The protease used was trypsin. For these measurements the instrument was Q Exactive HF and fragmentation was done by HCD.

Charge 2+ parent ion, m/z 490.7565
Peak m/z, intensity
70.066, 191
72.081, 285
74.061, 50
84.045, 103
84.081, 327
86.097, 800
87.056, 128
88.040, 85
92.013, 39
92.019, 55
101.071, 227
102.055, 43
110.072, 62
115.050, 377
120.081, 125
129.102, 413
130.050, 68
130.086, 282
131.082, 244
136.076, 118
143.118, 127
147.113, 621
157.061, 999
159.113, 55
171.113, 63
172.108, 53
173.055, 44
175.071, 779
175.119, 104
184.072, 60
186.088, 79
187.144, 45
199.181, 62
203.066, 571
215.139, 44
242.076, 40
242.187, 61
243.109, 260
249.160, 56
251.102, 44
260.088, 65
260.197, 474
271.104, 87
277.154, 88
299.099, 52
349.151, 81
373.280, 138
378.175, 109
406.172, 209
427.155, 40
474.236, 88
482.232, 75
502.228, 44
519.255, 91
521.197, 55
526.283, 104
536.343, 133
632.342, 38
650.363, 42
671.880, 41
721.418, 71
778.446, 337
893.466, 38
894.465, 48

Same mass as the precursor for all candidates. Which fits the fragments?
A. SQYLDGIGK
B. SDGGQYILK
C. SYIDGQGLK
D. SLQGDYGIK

B

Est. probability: 0.99
Fragment matches:
147.113  y1
260.197  y2
373.280  y3
536.343  y4
721.418  y6
778.446  y7
893.466  y8
203.066  b2
260.088  b3
129.102  y1-H2O
130.086  y1-NH3
242.187  y2-H2O
242.076  b3-H2O
299.099  b4-H2O
427.155  b5-H2O
175.071  a2
87.056  GG-CO internal
115.050  GG internal
173.055  DG internal
186.088  GQ internal
243.109  GGQ internal
249.160  YI-CO internal
277.154  YI internal
349.151  GQY internal
406.172  GGQY internal
84.045  imm(Q-NH3)
84.081  imm(K-NH3)
86.097  imm(L/I)
88.040  imm(D)
101.071  imm(Q)
136.076  imm(Y)